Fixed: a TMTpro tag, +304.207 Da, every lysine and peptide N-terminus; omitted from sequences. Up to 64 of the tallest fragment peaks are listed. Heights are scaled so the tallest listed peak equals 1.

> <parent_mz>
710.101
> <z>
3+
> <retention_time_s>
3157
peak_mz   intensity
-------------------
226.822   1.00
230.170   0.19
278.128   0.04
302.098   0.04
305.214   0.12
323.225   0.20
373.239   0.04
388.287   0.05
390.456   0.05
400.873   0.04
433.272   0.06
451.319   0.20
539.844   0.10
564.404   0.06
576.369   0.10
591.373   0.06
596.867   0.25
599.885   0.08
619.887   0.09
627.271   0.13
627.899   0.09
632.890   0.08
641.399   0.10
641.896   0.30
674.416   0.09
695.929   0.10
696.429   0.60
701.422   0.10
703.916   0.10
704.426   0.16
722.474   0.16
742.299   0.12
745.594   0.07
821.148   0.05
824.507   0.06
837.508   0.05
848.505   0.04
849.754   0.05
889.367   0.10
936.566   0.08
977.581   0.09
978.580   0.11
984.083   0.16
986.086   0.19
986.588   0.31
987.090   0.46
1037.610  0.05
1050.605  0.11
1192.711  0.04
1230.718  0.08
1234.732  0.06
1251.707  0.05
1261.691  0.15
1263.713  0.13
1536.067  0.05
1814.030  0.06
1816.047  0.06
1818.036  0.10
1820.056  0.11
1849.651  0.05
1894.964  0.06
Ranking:
1. QNKVNVDGTLK, probability 99%
Modifications: only the fixed ones
Molecular formula: C75[13C]21H165N19[15N]6O27
Calculated monoisotopic mass: 2127.2833 Da
Intensity explained: 20%
Backbone bonds with an ion: 7 of 10
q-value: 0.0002
Precursor neutral mass: 2127.281 Da
Assigned peaks: 305.21 (tag ion) | 433.27 (b1) | 451.32 (y1) | 539.84 (b4^2+) | 564.40 (y2) | 596.87 (b5^2+) | 703.92 (b7^2+) | 704.43 (parent-17^3+) | 722.47 (y4) | 837.51 (y5) | 848.51 (y10^2+) | 936.57 (y6) | 1050.61 (y7) | 1192.71 (b5)

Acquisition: The digest was prepared with trypsin. Acquisition was done on Orbitrap Fusion Lumos.